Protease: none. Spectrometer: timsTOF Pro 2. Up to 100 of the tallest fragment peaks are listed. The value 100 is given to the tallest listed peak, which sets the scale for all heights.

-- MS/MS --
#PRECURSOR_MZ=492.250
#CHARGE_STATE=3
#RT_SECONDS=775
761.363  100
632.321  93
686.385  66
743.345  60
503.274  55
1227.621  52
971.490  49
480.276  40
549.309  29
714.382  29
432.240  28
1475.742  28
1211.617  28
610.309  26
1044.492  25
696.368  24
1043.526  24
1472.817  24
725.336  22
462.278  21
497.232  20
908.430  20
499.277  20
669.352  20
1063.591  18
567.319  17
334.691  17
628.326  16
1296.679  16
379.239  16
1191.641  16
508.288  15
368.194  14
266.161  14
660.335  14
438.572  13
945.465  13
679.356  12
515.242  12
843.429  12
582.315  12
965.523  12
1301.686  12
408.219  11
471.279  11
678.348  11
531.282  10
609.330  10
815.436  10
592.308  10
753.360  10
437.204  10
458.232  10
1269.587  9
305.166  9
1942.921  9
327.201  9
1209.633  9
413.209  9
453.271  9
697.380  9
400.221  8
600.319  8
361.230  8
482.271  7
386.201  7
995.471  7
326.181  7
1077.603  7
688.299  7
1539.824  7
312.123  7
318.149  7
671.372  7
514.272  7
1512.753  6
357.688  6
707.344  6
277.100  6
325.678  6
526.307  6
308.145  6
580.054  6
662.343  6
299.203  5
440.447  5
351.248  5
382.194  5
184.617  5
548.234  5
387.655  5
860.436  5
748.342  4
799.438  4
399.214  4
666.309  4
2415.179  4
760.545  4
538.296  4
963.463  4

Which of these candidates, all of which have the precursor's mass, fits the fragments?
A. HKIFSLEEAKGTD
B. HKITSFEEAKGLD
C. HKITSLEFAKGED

B (HKITSFEEAKGLD).

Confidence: confident
Peak assignments: 266.161 [b2] | 299.203 [KGL internal] | 308.145 [y6-NH3++] | 351.248 [a3] | 357.688 [b6++] | 361.230 [b3-H2O] | 379.239 [b3] | 386.201 [EAKG internal] | 413.209 [b7-H2O++] | 432.240 [y4] | 462.278 [b4-H2O] | 480.276 [b4] | 503.274 [y5] | 549.309 [b5-H2O] | 567.319 [b5] | 632.321 [y6] | 660.335 [y12-H2O++] | 662.343 [b12-H2O++] | 669.352 [y12++] | 671.372 [b12++] | 686.385 [a6] | 696.368 [b6-H2O] | 697.380 [b6-NH3] | 714.382 [b6] | 743.345 [y7-H2O] | 761.363 [y7] | 815.436 [a7] | 843.429 [b7] | 908.430 [y8] | 995.471 [y9] | 1043.526 [b9] | 1209.633 [y11] | 1211.617 [b11-NH3]